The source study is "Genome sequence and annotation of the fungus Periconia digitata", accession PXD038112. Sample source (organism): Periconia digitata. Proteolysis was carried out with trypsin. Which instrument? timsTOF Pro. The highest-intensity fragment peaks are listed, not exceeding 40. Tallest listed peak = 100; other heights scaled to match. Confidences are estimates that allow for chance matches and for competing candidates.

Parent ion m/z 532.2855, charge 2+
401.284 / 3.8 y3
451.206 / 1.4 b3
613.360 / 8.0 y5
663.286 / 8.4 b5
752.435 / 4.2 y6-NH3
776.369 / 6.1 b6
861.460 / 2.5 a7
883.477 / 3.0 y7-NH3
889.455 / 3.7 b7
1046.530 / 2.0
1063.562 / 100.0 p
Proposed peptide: YMRPDLIR - 0.99
Modified residues: none
Elemental formula: C47H78N14O12S
Calculated monoisotopic mass: 1062.5644 Da
Precursor error: -7.5 ppm
Bond coverage: 4 of 7
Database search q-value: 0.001
Organism: Periconia digitata
Precursor neutral mass: 1062.556 Da
Cleavage: one end was not made by the enzyme